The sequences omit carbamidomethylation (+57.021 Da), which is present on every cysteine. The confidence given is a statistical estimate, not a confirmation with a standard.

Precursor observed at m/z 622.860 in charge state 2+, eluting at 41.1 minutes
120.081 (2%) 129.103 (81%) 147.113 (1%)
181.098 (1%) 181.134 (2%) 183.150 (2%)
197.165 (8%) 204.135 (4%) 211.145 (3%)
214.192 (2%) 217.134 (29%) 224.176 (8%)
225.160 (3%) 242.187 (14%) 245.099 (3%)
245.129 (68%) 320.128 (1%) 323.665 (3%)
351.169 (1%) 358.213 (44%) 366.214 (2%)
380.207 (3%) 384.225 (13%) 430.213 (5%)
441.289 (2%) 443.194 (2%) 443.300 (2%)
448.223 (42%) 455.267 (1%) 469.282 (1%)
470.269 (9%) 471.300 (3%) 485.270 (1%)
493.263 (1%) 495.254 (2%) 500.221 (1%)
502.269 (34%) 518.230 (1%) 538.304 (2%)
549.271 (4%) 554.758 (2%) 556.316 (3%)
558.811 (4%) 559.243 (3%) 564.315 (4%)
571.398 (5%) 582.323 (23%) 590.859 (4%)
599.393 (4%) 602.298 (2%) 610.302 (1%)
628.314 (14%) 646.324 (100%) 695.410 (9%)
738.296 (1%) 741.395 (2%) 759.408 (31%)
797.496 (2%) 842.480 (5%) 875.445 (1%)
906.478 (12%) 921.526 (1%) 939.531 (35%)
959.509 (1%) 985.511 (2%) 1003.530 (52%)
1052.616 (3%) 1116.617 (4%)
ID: KLPFLPTPM[Oxidation]GK 0.99
Monoisotopic mass: 1243.6999 Da
Explained intensity: 94%
Organism: Homo sapiens
Neutral mass: 1243.705 Da
Order not fixed by the main ion series: none
Fragment assignments:
120.081  immonium F
129.103  y(1)-H2O
147.113  y(1)
183.150  internal LP-CO
204.135  y(2)
211.145  internal LP
214.192  a(2)
217.134  internal PF-CO
224.176  b(2)-H2O
225.160  b(2)-NH3
242.187  b(2)
245.129  internal PF
323.665  y(6)^2+
351.169  y(3)
358.213  internal LPF
380.207  y(7)^2+
384.225  y(4)-CH4SO
430.213  y(4)-H2O
443.194  internal PTPM[Oxidation]
448.223  y(4)
455.267  internal PFLP
469.282  b(4)-NH3
470.269  y(9)-CH4SO^2+
471.300  internal LPFL
485.270  y(5)-CH4SO
493.263  y(9)-H2O^2+
500.221  internal PTPM[Oxidation]G
502.269  y(9)^2+
549.271  y(5)
556.316  internal PFLPT
558.811  y(10)^2+
571.398  a(5)
582.323  y(6)-CH4SO
590.859  parent-CH4SO^2+
599.393  b(5)
628.314  y(6)-H2O
646.324  y(6)
695.410  y(7)-CH4SO
741.395  y(7)-H2O
759.408  y(7)
797.496  b(7)
842.480  y(8)-CH4SO
906.478  y(8)
939.531  y(9)-CH4SO
985.511  y(9)-H2O
1003.530  y(9)
1052.616  y(10)-CH4SO
1116.617  y(10)

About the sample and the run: The sample was sourced from Homo sapiens. Ion dissociation was performed by HCD.